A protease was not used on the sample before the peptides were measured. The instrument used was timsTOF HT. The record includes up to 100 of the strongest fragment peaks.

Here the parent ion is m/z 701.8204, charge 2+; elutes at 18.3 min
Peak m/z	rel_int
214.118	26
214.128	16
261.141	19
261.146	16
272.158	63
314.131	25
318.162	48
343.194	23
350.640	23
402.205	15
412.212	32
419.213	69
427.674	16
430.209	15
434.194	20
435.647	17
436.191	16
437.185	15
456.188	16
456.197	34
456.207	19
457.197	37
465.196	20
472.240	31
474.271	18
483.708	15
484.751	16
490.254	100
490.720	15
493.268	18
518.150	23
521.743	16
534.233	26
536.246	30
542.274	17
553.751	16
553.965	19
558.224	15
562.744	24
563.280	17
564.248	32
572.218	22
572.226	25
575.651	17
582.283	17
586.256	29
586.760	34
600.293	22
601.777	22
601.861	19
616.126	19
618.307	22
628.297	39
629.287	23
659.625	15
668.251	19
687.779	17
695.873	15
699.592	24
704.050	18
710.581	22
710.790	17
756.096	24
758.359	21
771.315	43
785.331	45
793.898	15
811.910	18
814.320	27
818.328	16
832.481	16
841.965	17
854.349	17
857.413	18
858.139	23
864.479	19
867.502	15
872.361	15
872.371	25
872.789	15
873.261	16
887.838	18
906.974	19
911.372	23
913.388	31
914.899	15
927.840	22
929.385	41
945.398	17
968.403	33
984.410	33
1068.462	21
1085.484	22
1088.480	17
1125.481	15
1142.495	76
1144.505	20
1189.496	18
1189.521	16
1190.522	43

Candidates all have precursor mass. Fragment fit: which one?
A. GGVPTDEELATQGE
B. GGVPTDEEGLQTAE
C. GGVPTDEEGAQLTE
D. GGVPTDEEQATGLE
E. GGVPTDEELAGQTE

Option: D; peptide: GGVPTDEEQATGLE. Matched b and y ion counts: 6 for A, 5 for B, 7 for C, 13 for D and 6 for E.

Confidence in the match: 0.99
What each peak is: y5 at 490.25, b12 at 1142.50, y4 at 419.21, internal TGL at 272.16, y3 at 318.16, b8 at 785.33, b10 at 984.41, b5 at 412.21, y5-H2O at 472.24, b9 at 913.39, b3 at 214.12, internal ATGL at 343.19, y6-H2O at 600.29, y6 at 618.31, b11 at 1085.48, internal PTDEE at 572.22, b11-NH3 at 1068.46, y2 at 261.15, y11 at 1189.52, b12-NH3 at 1125.48